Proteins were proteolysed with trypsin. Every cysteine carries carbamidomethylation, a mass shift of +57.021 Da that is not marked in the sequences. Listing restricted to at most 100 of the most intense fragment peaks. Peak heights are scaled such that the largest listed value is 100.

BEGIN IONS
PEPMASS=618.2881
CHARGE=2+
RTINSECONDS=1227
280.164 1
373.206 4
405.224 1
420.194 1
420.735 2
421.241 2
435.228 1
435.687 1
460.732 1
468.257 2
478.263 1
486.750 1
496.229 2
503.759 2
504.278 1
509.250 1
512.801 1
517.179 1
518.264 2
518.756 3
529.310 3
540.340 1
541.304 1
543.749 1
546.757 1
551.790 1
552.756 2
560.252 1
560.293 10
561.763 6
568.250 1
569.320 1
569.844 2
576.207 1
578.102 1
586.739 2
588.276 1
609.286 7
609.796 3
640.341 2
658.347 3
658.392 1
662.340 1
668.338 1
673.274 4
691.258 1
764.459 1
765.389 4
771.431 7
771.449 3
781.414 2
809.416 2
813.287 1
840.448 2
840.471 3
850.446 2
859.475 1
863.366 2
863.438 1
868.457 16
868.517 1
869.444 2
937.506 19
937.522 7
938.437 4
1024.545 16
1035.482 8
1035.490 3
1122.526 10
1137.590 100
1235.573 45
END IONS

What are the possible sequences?
(+42.01)-ASPS(+79.97)LERPEK (high)

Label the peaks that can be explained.
373.206 = y3 | 420.735 = y7-98(2+) | 509.250 = y8-18(2+) | 529.310 = y4 | 552.756 = y9-18(2+) | 561.763 = y9(2+) | 609.286 = precursor-18(2+) | 640.341 = y5-18 | 658.347 = y5 | 765.389 = b7-98 | 771.431 = y6 | 840.448 = y7-98 | 863.366 = b7 | 937.506 = y8-98 | 938.437 = y7 | 1024.545 = y9-98 | 1035.490 = y8 | 1122.526 = y9 | 1235.573 = precursor

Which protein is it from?
KRR1 small subunit processome component homolog (KRR1, Q13601), residues 2 to 11.